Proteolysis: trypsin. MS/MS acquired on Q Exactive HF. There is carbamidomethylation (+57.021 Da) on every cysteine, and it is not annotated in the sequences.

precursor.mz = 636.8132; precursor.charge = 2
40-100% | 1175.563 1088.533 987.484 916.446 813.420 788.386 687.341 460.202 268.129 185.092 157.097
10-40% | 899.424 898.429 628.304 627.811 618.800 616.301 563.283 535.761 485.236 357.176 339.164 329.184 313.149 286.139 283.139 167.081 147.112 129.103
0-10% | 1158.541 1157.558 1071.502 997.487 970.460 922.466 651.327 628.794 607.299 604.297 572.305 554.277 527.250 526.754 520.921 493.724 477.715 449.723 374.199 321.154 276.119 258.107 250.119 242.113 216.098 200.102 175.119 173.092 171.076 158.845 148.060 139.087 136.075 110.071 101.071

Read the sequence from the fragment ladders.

The precursor ion (m/z 636.8132, charge 2+) has a neutral mass of 1271.612 Da.

Series: y; read from: C-terminus; start: water plus a proton (19.018):
y1 148.060: +129.042 = E
y2 276.119: +128.059 = Q
y4 460.202: +184.083 = possibly P + S
y5 616.301: +156.099 = R
y6 687.341: +71.040 = A
y7 788.386: +101.045 = T
y8 916.446: +128.060 = Q
y9 987.484: +71.038 = A
y10 1088.533: +101.049 = T
y11 1175.563: +87.030 = S
From the final y ion to the full peptide (MH+): 97.06 = P

b fragments, read from the N-terminus, starting with one proton (1.007):
b2 185.092: +184.085 = possibly P + S
b3 286.139: +101.047 = T
b4 357.176: +71.037 = A
b5 485.236: +128.060 = Q
b? 813.420: +328.184 = a gap, not read here

The steps fix PSTAQTAR[184.083 Da]QE, where a mass stands for residues that they leave open.

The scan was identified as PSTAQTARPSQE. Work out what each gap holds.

The gap of 184.083 is PS, calculated 184.085.
Calculated mass 1271.611 Da; observed 1271.612 Da.

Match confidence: high
Explained peaks:
- 101.071: immonium Q
- 148.060: y1
- 157.097: a2
- 167.081: b2-H2O
- 173.092: int. TA
- 185.092: b2
- 200.102: int. AQ
- 216.098: int. SQ
- 258.107: y2-H2O
- 268.129: b3-H2O
- 276.119: y2
- 286.139: b3
- 313.149: int. PSQ
- 329.184: a4
- 339.164: b4-H2O
- 357.176: b4
- 449.723: y8-H2O++
- 460.202: y4
- 485.236: b5
- 535.761: y10-H2O++
- 554.277: b11-H2O++
- 563.283: b11++
- 616.301: y5
- 627.811: parent-H2O++
- 628.304: parent-NH3++
- 687.341: y6
- 788.386: y7
- 813.420: b8
- 898.429: y8-H2O
- 899.424: y8-NH3
- 916.446: y8
- 970.460: y9-NH3
- 987.484: y9
- 1071.502: y10-NH3
- 1088.533: y10
- 1157.558: y11-H2O
- 1158.541: y11-NH3
- 1175.563: y11